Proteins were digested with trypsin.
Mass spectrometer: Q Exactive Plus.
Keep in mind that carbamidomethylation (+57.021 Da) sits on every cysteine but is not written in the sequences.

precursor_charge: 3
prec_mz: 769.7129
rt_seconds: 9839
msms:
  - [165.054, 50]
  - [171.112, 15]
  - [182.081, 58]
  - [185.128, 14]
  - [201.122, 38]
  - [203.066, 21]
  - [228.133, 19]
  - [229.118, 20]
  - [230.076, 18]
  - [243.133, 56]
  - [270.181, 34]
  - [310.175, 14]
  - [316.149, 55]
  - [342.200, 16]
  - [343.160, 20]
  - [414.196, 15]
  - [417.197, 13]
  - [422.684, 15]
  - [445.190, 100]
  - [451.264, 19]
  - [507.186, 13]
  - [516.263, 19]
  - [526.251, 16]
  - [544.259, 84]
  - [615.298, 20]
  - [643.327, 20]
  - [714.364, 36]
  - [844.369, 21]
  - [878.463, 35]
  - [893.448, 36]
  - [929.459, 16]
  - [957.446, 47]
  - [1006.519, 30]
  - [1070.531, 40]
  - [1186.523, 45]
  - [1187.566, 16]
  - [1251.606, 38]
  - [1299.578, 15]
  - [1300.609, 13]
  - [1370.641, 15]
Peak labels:
  182.08 y1
  1251.61 y10
  203.07 b2
  316.15 b3
  445.19 b4
  544.26 b5
  643.33 b6
  714.36 b7
  526.25 b5-H2O
  417.20 a4
  516.26 a5
  270.18 int. VVA
  342.20 int. IEV
  343.16 int. IND
  414.20 int. AIND
  451.26 int. ISHL
  507.19 int. DPFM[+15.9949]
Potential peptides:
  SDIEVVAINDPFM[+15.9949]DISHLIY	85%
Elemental formula: C104H159N23O34S | Calculated mass: 2306.1141 Da | Error: +1.2 ppm | Species: Plasmodium berghei | Observed mass: 2306.117 Da